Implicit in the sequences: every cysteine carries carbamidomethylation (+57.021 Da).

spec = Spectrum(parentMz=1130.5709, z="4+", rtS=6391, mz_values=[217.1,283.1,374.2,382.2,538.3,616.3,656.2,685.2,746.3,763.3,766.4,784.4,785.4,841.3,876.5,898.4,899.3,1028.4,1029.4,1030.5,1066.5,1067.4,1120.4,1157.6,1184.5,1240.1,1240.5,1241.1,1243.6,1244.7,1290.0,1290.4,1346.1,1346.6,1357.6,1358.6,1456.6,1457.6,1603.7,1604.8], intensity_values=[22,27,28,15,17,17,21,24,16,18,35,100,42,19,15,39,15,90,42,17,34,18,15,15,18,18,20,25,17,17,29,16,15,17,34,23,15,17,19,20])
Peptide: LHTDAFVPGQPFELQFLVLENEYQVFVN(+0.98)SKPICQFAHR 35%; else LHTDAFVPGQPFELQFLVLENEYQVFVNSKPICQ(+0.98)FAHR 20%; else LHTDAFVPGQPFELQFLVLEN(+0.98)EYQVFVNSKPICQFAHR 10%; else LHTDAFVPGQ(+0.98)PFELQFLVLENEYQVFVNSKPICQFAHR 5%
The site of the modification is ambiguous.
Precursor neutral mass: 4518.254 Da
Marked peaks (top candidate): [(538.3, "b5"), (656.2, "b12^2+"), (685.2, "b6"), (766.4, "b7-18"), (784.4, "b7"), (785.4, "b7 iso1"), (841.3, "b15^2+"), (898.4, "y22^3+"), (1028.4, "y8"), (1029.4, "y8 iso1"), (1066.5, "b10"), (1067.4, "b10 iso1"), (1184.5, "y19^2+"), (1241.1, "y20^2+"), (1243.6, "y10"), (1244.7, "y10 iso1"), (1290.0, "y21^2+"), (1346.6, "y22^2+"), (1358.6, "y11"), (1457.6, "y12"), (1604.8, "y13")]

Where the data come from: The peptides result from digestion with trypsin. Fragmentation: HCD. Expect fragment mass errors of up to 0.5 m/z.